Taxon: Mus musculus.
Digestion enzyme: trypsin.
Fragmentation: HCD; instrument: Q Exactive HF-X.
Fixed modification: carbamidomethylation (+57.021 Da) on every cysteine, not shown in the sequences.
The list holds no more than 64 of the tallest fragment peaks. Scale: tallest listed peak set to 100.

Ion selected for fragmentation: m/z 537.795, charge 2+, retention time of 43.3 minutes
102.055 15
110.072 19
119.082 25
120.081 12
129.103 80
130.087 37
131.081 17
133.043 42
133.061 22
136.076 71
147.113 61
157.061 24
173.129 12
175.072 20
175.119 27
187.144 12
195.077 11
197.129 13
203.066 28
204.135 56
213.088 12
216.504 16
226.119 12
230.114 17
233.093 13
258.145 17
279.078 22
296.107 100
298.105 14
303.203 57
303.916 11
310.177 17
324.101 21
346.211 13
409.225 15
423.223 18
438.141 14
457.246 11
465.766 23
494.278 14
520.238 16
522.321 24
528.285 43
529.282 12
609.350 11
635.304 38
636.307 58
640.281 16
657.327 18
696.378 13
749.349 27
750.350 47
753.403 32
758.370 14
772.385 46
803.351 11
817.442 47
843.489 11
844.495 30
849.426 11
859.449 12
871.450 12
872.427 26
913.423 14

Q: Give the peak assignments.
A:
147.113	y1 +K
204.135	y2 +G
303.203	y3 +V
817.442	y8
409.225	y8²⁺
465.766	y9²⁺ +L
494.278	y10²⁺ +G
258.145	b3 +SGL
772.385	b8
871.450	b9 +V
129.103	y1-H2O
130.087	y1-NH3
529.282	parent-NH3²⁺

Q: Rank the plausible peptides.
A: {"SGLGDKVDVGK": "near certain, 99%"}

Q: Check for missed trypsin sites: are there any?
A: Yes, 1: after K6.